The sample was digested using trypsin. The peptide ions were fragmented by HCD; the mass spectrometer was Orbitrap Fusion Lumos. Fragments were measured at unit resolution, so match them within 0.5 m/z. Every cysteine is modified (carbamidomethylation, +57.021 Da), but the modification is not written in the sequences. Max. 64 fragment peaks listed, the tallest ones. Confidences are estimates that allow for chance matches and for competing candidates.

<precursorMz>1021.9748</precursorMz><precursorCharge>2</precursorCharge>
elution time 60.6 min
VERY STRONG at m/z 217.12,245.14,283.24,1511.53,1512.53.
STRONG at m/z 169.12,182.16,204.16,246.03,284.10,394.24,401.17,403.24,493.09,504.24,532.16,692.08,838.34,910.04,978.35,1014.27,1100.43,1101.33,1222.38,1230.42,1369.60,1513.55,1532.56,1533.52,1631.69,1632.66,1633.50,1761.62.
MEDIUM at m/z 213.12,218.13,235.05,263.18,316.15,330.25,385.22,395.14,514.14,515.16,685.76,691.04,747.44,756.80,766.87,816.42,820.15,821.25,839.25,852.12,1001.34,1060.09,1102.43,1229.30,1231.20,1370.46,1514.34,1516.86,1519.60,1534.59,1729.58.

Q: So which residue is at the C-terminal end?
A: Tyrosine, written Y.

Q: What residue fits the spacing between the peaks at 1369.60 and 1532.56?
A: Measured gap 162.96 versus residue mass 163.06: a match to tyrosine (Y).

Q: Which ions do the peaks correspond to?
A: 182.16 y1 +Y, 283.24 y2 +T, 821.25 y6, 1511.53 y12, 756.80 y12²⁺, 245.14 b2 +LM, 316.15 b3 +A, 403.24 b4 +S, 532.16 b5 +E, 1222.38 b11, 1369.60 b12 +F, 1532.56 b13 +Y, 766.87 b13²⁺, 1631.69 b14 +V, 816.42 b14²⁺, 493.09 y4-H2O, 747.44 y12-H2O²⁺, 385.22 b4-H2O, 514.14 b5-H2O, 217.12 a2, 504.24 a5, 1370.46 b12 iso1, 1533.52 b13 iso1, 1632.66 b14 iso1

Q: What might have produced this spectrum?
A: LMASEPLDEHVFYVETY (99%)

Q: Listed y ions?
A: y1, y2, y6 and y12.